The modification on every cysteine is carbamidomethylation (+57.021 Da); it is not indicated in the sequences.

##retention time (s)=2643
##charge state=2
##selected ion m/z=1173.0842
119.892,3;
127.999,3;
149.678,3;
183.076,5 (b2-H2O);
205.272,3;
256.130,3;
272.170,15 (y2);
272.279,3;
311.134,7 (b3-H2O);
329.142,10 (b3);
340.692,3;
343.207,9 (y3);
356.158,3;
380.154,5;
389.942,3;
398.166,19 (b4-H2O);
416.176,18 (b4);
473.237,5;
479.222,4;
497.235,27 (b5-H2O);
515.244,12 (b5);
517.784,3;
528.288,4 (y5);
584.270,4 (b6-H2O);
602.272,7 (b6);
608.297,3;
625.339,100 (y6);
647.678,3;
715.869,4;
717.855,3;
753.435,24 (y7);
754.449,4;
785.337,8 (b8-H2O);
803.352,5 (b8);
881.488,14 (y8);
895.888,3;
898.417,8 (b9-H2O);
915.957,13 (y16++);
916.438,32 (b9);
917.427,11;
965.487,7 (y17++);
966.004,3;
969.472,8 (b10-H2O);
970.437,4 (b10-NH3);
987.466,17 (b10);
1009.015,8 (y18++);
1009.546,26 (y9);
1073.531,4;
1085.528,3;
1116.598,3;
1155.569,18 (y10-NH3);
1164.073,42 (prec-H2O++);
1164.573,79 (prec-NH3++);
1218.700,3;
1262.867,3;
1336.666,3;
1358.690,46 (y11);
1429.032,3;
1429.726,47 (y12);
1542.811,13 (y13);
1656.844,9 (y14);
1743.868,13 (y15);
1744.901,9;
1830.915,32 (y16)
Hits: {"[Acetyl]-ASQSVSSNLAWYQQKPGQAPR": "99%"}
Monoisotopic mass: 2344.1560 Da; Precursor error: -0.9 ppm; Matched intensity: 87%; Bonds covered: 15 of 20; Residues the ladder does not order: A1-Q3, W11-Y12, G17-Q18, P20-R21

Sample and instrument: The sample derives from Homo sapiens. enzyme=trypsin. Fragmentation technique: HCD.